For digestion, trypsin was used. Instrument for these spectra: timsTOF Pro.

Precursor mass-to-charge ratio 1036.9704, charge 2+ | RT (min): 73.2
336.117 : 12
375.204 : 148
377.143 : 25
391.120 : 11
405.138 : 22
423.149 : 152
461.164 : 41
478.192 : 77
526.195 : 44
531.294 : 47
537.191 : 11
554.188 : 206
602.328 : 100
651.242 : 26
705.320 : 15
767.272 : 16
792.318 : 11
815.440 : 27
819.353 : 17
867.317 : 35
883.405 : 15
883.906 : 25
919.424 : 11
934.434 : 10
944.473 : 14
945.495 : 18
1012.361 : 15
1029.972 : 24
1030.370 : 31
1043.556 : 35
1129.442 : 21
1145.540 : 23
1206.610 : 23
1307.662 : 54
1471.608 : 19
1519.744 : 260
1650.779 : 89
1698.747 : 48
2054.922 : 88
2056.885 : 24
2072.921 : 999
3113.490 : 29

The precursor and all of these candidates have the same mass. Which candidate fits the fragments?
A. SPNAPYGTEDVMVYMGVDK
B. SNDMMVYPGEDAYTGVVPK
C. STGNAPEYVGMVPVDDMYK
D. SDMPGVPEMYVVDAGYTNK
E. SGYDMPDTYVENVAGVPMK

Candidate E, SGYDMPDTYVENVAGVPMK. How many b and y ions does each candidate match? 0 for A, 0 for B, 1 for C, 0 for D and 18 for E.

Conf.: very strong
Peak labels: y3 at 375.20, y5 at 531.29, y6 at 602.33, y8 at 815.44, y9 at 944.47, y10 at 1043.56, y11 at 1206.61, y12 at 1307.66, y14 at 1519.74, y15 at 1650.78, y16++ at 883.41, b4 at 423.15, b5 at 554.19, b6 at 651.24, b8 at 867.32, b9 at 1030.37, b10 at 1129.44, b13 at 1471.61, b4-H2O at 405.14, b9-H2O at 1012.36, a5 at 526.20, parent at 2072.92, int GYD at 336.12, y16++ M+1 at 883.91